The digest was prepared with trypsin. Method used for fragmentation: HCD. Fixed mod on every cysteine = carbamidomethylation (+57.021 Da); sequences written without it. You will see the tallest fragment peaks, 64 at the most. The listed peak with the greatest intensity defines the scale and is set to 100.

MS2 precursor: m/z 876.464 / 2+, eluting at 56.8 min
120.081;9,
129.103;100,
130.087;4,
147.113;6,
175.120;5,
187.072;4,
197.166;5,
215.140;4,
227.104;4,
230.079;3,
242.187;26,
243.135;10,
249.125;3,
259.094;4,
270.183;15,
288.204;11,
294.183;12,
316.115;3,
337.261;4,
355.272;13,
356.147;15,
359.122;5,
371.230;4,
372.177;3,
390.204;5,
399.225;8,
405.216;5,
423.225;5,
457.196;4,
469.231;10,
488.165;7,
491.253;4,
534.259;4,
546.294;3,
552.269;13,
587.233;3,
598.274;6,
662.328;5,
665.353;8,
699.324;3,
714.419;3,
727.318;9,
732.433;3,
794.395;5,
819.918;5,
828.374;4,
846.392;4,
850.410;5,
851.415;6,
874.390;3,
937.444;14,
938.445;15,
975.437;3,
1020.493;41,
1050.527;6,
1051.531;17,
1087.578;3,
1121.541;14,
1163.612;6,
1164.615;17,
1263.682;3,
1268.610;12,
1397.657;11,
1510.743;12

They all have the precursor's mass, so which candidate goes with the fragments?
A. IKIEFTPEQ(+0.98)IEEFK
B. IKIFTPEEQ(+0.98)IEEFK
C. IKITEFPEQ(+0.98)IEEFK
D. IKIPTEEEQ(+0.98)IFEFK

A, which is IKIEFTPEQ(+0.98)IEEFK. Ion matches (b and y): 17 for A, 13 for B, 15 for C and 10 for D.

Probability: 99%
Identified fragments:
mz,ion
120.081,F immonium
129.103,y1-H2O
130.087,y1-NH3
147.113,y1
242.187,b2
294.183,y2
337.261,b3-H2O
355.272,b3
356.147,internal-PEQ(+0.98)
371.230,internal-KIE
372.177,internal-EQ(+0.98)I
390.204,internal-IEF
405.216,y3-H2O
423.225,y3
457.196,internal-TPEQ(+0.98)
469.231,internal-PEQ(+0.98)I
491.253,internal-IEFT
534.259,y4-H2O
552.269,y4
598.274,internal-PEQ(+0.98)IE
665.353,y5
699.324,y11²⁺
714.419,b6-H2O
727.318,internal-PEQ(+0.98)IEE
732.433,b6
794.395,y6
819.918,y13²⁺
1020.493,y8
1087.578,b9
1121.541,y9
1268.610,y10
1397.657,y11
1510.743,y12